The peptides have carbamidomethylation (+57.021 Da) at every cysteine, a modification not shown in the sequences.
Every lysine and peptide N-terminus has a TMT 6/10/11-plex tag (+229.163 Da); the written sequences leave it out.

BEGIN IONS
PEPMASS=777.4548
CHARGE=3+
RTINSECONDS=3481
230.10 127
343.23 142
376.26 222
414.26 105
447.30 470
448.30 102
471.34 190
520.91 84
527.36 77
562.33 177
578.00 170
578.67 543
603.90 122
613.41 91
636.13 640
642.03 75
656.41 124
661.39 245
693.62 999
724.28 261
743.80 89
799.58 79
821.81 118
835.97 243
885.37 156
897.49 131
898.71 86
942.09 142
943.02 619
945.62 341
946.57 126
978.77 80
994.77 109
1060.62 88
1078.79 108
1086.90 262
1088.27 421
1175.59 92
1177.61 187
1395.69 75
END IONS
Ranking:
1. LQIKVDDDGNIVDAK	99%
Mods: only the fixed ones; Bond coverage: 10 of 14; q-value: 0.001; Residues whose order the peaks leave open: I3-V5, G9-I11
Assigned peaks: b1 343.23, y1 376.26, y2 447.30, y2 13C 448.30, b2 471.34, b5^2 520.91, y3 562.33, b6^2 578.67, b7^2 636.13, y4 661.39, b8^2 693.62, b11^2 835.97, b12^2 885.37, b13^2 943.02, y7 945.62, y7 13C 946.57, y14^2 994.77, y8 1060.62, y9 1175.59

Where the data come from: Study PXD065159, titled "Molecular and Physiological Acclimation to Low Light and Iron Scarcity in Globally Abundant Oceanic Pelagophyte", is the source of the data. Organism: Pelagomonas calceolata. Sample details: strain: CCMP1756; material: cells; medium: Aquil synthetic seawater; mixed conditions: iron replete, deplete and resupply at high and low light, day and night, plus pooled reference; fraction: 10. The peptides come from proteins digested with trypsin. Instrument: LTQ Orbitrap Velos (fragmentation by CID). Expect fragment mass errors of up to 0.5 m/z.